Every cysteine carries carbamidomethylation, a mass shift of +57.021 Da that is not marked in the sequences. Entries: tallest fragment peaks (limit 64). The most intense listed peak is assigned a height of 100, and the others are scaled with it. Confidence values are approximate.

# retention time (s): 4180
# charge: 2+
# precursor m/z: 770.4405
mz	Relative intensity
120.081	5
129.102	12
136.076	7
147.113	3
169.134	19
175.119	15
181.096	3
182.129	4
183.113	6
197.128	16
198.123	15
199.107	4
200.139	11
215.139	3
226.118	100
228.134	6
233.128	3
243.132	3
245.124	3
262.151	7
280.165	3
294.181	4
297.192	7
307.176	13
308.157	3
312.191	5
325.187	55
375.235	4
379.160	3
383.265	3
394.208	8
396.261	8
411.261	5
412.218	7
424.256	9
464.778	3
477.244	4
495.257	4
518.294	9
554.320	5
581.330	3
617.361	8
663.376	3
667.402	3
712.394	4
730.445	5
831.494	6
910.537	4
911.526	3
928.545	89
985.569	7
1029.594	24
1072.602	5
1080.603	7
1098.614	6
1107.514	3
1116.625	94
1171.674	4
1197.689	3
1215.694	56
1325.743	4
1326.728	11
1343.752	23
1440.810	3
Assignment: VPQVSTPTLVE(+14.02)ISR
Conf.: 0.90
Modifications: methylation on E11
Monoisotopic mass: 1538.8668 Da
Mass error: -0.2 ppm
Cleavages seen: 13 of 13
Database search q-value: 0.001
Observed mass: 1538.866 Da
Order taken from the database: none
Fragment ions: 226.12 internal-PQ; 1116.63 y10; 928.55 y8; 1215.69 y11; 325.19 b3; 1029.59 y9; 1343.75 y12; 169.13 a2; 197.13 b2; 198.12 internal-PQ-CO; 175.12 y1; 307.18 b3-H2O; 200.14 internal-QV-CO; 1326.73 y12-NH3; 424.26 b4; 518.29 y4; 396.26 a4; 617.36 y5; 412.22 internal-PQVS; 297.19 a3; 262.15 y2; 831.49 y7; 228.13 internal-QV; 1098.61 y10-H2O; 554.32 internal-PTLVE(+14.02); 730.45 y6; 411.26 internal-PTLV; 312.19 internal-PTL; 294.18 internal-PTL-H2O; 910.54 y8-H2O; 1325.74 y12-H2O; 712.39 y13-NH3++; 375.24 y3; 199.11 internal-TP; 663.38 y12-H2O++; 245.12 y2-NH3; 911.53 y8-NH3; 1440.81 y13; 1197.69 y11-H2O; 667.40 internal-PTLVE(+14.02)I; 215.14 internal-TL; 308.16 b3-NH3; 243.13 internal-VE(+14.02); 464.78 y8++; 181.10 internal-TP-H2O

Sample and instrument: Enzyme: trypsin. Acquisition was done on Q Exactive.